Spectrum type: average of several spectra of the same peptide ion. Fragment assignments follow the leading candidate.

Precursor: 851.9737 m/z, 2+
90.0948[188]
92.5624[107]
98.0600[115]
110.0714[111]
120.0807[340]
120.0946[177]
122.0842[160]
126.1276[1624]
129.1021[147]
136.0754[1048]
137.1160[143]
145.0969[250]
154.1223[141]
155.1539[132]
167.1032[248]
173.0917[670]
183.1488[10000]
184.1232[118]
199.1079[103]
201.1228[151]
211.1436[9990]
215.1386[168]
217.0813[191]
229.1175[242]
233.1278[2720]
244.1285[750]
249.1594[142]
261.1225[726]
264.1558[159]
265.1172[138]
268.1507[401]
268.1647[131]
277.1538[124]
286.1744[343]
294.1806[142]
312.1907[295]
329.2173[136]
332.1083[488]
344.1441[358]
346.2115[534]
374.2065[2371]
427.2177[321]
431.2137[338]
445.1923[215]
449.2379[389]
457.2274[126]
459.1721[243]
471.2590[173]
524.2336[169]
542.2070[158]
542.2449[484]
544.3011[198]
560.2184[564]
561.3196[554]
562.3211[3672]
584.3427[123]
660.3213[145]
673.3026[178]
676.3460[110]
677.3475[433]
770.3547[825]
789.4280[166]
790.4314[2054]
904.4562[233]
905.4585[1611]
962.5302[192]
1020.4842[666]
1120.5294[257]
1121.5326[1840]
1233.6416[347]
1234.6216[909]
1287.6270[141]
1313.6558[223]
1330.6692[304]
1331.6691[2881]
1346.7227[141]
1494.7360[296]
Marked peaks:
120.08  imm. F
136.08  imm. Y
145.10  a2
173.09  b2
244.13  b3
962.53  y8
1233.64  y11
1346.72  y12
Proposed peptide: TAALIGVDYLAVSFPR(+10.01)
Certainty: 0.90
Formula: C73[13C]6H125N15[15N]4O22; Calculated monoisotopic mass: 1701.9329 Da; Bond coverage: 5 of 15; Organism: Escherichia coli

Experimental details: Derived from Escherichia coli. Frag. method: HCD.